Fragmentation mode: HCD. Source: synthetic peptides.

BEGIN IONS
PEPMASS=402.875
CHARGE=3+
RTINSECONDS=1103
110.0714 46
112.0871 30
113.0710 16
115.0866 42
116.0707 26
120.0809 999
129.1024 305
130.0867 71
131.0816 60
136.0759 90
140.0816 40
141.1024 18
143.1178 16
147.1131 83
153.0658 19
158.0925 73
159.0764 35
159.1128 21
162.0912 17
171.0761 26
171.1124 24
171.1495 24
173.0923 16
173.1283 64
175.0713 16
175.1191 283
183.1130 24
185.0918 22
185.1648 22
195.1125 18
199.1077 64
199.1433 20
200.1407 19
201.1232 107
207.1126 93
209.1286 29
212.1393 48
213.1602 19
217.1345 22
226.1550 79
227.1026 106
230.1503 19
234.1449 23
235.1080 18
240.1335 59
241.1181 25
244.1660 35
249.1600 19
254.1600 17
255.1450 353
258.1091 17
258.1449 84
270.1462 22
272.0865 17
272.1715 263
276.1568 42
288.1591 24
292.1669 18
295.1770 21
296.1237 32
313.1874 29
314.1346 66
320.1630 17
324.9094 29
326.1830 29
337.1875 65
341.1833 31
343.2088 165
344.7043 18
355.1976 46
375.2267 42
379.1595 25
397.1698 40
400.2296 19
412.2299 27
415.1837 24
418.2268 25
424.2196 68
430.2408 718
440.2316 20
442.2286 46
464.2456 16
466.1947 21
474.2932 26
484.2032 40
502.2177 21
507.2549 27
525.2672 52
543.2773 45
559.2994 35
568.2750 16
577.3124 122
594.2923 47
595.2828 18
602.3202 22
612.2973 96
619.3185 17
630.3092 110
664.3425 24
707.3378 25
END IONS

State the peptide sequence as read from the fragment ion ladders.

Taking the precursor at m/z 402.875 with its charge of 3+, we get a neutral mass of 1205.603 Da.

y series, read from the C-terminus, starting from water plus a proton (19.018):
y1 175.1191: +156.1013 = R
y2 272.1715: +97.0524 = P
y3 343.2088: +71.0373 = A
y4 430.2408: +87.0320 = S
y5 577.3124: +147.0716 = F
y6 664.3425: +87.0301 = S
Subtract the last y ion from the whole peptide (MH+): 542.27 = a gap of unknown composition

b series, N-terminal residue first, counted from a proton (1.007):
b2 226.1550: +225.1477 = a gap, perhaps K + P
b3 355.1976: +129.0426 = E
b4 442.2286: +87.0310 = S
b5 543.2773: +101.0487 = T
b6 630.3092: +87.0319 = S

Reading, N- to C-terminus: <gap 225.1477>ESTSFSAPR (unresolved stretches are given as masses).

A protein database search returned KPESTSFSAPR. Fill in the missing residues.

225.1477 = KP (calculated 225.148)
Calculated mass 1205.604 Da; observed 1205.603 Da.

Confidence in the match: firm
Assignments: [(112.0871, "imm R-NH3"), (120.0809, "imm F"), (131.0816, "internal SA-CO"), (158.0925, "y1-NH3"), (159.0764, "internal SA"), (175.1191, "y1"), (199.1077, "internal PE-CO"), (207.1126, "y4-NH3^2"), (209.1286, "b2-NH3"), (226.1550, "b2"), (227.1026, "internal PE"), (235.1080, "internal SF"), (254.1600, "y2-H2O"), (255.1450, "y2-NH3"), (272.1715, "y2"), (296.1237, "internal PES-H2O"), (314.1346, "internal PES"), (326.1830, "y3-NH3"), (337.1875, "b3-H2O"), (343.2088, "y3"), (355.1976, "b3"), (412.2299, "y4-H2O"), (415.1837, "internal PEST"), (424.2196, "b4-H2O"), (430.2408, "y4"), (442.2286, "b4"), (502.2177, "internal PESTS"), (525.2672, "b5-H2O"), (543.2773, "b5"), (559.2994, "y5-H2O"), (577.3124, "y5"), (612.2973, "b6-H2O"), (630.3092, "b6"), (664.3425, "y6")]